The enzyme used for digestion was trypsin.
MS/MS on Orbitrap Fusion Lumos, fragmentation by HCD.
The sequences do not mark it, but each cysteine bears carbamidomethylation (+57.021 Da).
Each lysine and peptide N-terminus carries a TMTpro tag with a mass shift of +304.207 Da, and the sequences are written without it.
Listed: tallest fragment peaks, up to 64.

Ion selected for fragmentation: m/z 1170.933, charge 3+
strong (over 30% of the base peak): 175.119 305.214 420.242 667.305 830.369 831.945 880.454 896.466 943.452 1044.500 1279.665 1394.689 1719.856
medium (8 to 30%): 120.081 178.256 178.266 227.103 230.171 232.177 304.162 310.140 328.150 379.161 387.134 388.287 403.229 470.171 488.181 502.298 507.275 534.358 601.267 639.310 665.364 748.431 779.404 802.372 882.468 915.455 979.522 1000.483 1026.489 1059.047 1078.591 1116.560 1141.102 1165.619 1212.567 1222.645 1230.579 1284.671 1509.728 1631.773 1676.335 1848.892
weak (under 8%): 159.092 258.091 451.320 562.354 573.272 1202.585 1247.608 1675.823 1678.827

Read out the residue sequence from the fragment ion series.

The neutral mass is 3509.777 Da for the 3+ precursor at m/z 1170.933.

For the y series, read from the C-terminus and start from water plus a proton (19.018):
y1 175.119: +156.101 = R
y2 304.162: +129.043 = E
y3 403.229: +99.067 = V
y4 502.298: +99.069 = V
y5 665.364: +163.066 = Y
y6 779.404: +114.040 = N
y7 880.454: +101.050 = T
y8 979.522: +99.068 = V
y9 1078.591: +99.069 = V
y10 1165.619: +87.028 = S
y11 1222.645: +57.026 = G
y12 1279.665: +57.020 = G
y13 1394.689: +115.024 = D
y14 1509.728: +115.039 = D
y16 1719.856: +210.128 = a gap that may be L/I + P (this step gives no order)
y17 1848.892: +129.036 = E
From the end of the y ladder to the whole peptide (MH+): 1661.89 = a gap that this step does not resolve

The b-ion series, read from the N-terminus, with a start of 1.007 (one proton):
b1 420.242: +419.235 = D with the terminal +304.21
b2 507.275: +87.033 = S
b3 667.305: +160.030 = C(+57.02)
b4 830.369: +163.064 = Y
b5 943.452: +113.083 = L/I
b6 1044.500: +101.048 = T
b7 1230.579: +186.079 = W

b 1230.579 plus y 1848.892 differs from the neutral mass plus two protons by 432.32 = K(+304.21)

Result: DSCYLTWKE{210.128}DDGGSVVTNYVVER, incomplete where a mass is shown. Leu and Ile weigh the same, so both are written L.

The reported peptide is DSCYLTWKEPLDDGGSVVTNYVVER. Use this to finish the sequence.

210.128: PL, 210.137 by calculation
Its calculated mass is 3509.763 Da, and the precursor gives 3509.777.

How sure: confident
Ions assigned: 1279.665 [y12]; 896.466 [b9²⁺]; 1719.856 [y16]; 830.369 [b4]; 420.242 [b1]; 943.452 [b5]; 1044.500 [b6]; 667.305 [b3]; 1394.689 [y13]; 831.945 [b8²⁺]; 175.119 [y1]; 880.454 [y7]; 305.214 [intact tag]; 979.522 [y8]; 802.372 [a4]; 1026.489 [b6-H2O]; 403.229 [y3]; 1509.728 [y14]; 502.298 [y4]; 779.404 [y6]; 304.162 [y2]; 1116.560 [b13²⁺]; 665.364 [y5]; 534.358 [int KE-CO]; 1230.579 [b7]; 1165.619 [y10]; 1848.892 [y17]; 1078.591 [y9]; 639.310 [a3]; 507.275 [b2]; 748.431 [int WKE]; 227.103 [int EP]; 915.455 [a5]; 1059.047 [b12²⁺]; 1222.645 [y11]; 1284.671 [y20²⁺]; 1212.567 [b7-H2O]; 1141.102 [y18²⁺]; 379.161 [int TNY]; 562.354 [int KE]; 1202.585 [a7]; 159.092 [immonium W]